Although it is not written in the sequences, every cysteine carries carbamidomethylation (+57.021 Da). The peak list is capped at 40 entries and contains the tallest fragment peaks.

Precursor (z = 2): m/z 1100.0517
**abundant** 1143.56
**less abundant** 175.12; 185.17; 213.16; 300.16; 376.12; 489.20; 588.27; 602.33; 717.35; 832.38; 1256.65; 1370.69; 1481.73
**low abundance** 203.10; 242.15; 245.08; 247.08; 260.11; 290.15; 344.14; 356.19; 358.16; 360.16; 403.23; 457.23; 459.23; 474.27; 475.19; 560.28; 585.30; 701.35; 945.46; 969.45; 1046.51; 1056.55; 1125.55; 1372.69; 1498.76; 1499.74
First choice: VIMDELQNLPTLDDQALDR
Confidence: 99%
Error: -0.0 ppm
Share of listed intensity explained: 93%
Cleavages seen: 16 of 18
Order not fixed by the main ion series: V1-I2, M3-D4
Fragment ions: y1 +R at 175.12, y2 +D at 290.15, y3 +L at 403.23, y4 +A at 474.27, y5 +Q at 602.33, y6 +D at 717.35, y7 +D at 832.38, y8 +L at 945.46, y9 +T at 1046.51, y10 +P at 1143.56, y11 +L at 1256.65, y12 +N at 1370.69, y13 +Q at 1498.76, b2 +VI at 213.16, b4 +MD at 459.23, b5 +E at 588.27, b6 +L at 701.35, b9 +QNL at 1056.55, y5-NH3 at 585.30, y10-H2O at 1125.55, y13-NH3 at 1481.73, a2 at 185.17, a5 at 560.28, internal LQ at 242.15, internal DE at 245.08, internal MD at 247.08, internal ALD at 300.16, internal LDD at 344.14, internal LQN at 356.19, internal DEL at 358.16, internal IMD at 360.16, internal MDE at 376.12, internal IMDE at 489.20

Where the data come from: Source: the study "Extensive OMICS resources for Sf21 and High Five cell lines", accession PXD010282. Organisms in this study: Spodoptera frugiperda and Trichoplusia ni. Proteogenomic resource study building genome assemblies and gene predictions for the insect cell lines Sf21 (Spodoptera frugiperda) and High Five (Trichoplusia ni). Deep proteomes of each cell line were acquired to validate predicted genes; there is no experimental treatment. The sample: strain: Sf21; material: cells; extract: tryptic peptides, high pH reversed-phase prefractionated; method: MaxQuant Andromeda peak list, HCD FTMS. Enzyme used for proteolysis: trypsin. Multiply charged fragments may be listed at their singly charged m/z, since the data were charge-deconvoluted.